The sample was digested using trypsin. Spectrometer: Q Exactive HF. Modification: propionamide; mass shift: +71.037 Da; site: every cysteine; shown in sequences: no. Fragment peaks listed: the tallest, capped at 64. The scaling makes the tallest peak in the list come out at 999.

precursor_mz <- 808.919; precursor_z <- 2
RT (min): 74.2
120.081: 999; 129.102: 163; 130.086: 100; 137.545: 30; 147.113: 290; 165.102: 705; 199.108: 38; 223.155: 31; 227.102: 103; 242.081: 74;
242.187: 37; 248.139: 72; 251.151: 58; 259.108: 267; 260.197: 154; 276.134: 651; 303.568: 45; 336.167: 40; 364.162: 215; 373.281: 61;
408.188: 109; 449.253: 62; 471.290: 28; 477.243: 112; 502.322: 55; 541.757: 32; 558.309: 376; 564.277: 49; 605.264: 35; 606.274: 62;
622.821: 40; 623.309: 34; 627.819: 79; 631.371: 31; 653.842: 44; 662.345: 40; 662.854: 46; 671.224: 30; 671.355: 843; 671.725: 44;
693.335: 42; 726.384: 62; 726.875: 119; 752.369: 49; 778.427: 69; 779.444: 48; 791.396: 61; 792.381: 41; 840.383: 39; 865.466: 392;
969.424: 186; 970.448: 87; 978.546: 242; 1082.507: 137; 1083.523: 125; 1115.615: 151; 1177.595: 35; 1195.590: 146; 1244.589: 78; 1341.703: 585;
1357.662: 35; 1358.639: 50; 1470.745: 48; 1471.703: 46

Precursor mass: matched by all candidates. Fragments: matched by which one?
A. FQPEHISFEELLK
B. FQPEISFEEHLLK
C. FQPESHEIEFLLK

Best fit: A

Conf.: 99%
Fragment ions: 120.081 -> imm F; 129.102 -> y1-18; 130.086 -> y1-17; 147.113 -> y1; 199.108 -> int(PE-28); 223.155 -> int(HI-28); 227.102 -> int(PE); 242.187 -> y2-18; 248.139 -> a2; 251.151 -> int(HI); 259.108 -> b2-17; 260.197 -> y2; 276.134 -> b2; 364.162 -> int(PEH); 373.281 -> y3; 477.243 -> int(PEHI); 502.322 -> y4; 558.309 -> y9^2+; 564.277 -> int(PEHIS); 622.821 -> y10^2+; 631.371 -> y5; 662.345 -> y11-18^2+; 662.854 -> y11-17^2+; 671.355 -> y11^2+; 726.384 -> y12-18^2+; 726.875 -> b12-18^2+; 752.369 -> b6; 778.427 -> y6; 865.466 -> y7; 978.546 -> y8; 1115.615 -> y9; 1341.703 -> y11; 1357.662 -> b11; 1470.745 -> b12